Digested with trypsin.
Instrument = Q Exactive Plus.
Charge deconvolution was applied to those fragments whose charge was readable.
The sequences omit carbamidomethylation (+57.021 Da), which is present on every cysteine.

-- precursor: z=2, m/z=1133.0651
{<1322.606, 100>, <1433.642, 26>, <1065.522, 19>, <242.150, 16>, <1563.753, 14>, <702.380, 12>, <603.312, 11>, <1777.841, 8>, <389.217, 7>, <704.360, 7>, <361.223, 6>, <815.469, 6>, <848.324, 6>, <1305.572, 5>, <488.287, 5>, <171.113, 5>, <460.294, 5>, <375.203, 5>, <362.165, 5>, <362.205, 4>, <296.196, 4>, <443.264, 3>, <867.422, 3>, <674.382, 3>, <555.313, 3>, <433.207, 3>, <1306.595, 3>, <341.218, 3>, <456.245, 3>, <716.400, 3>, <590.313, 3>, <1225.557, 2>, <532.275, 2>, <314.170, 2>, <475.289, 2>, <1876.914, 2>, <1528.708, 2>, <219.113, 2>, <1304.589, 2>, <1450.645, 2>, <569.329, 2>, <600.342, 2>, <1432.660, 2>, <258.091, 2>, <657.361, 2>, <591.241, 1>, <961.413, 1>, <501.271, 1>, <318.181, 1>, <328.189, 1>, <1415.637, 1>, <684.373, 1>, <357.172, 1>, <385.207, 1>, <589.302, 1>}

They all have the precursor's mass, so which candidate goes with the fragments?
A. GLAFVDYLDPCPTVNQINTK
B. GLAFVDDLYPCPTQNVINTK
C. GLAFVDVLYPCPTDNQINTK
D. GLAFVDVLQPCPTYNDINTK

D. Matched b and y ions by option: 9 for A, 9 for B, 13 for C and 19 for D.

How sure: 99%
Ions assigned: b2 = 171.113, internal AF = 219.113, b3 = 242.150, internal PC = 258.091, internal VDV = 314.170, internal AFV = 318.181, internal DVL = 328.189, internal VLQ = 341.218, a4 = 361.223, y3 = 362.205, b4 = 389.217, internal AFVD = 433.207, internal DVLQ = 456.245, a5 = 460.294, y4 = 475.289, b5 = 488.287, y5 = 590.313, internal PTYND = 591.241, b6 = 603.312, b7-H2O = 684.373, b7 = 702.380, y6 = 704.360, b8 = 815.469, y7 = 867.422, y9 = 1065.522, y10 = 1225.557, y11-H2O = 1304.589, y11-NH3 = 1305.572, y11 = 1322.606, y12-H2O = 1432.660, y12-NH3 = 1433.642, y12 = 1450.645, y13 = 1563.753, y15 = 1777.841, y16 = 1876.914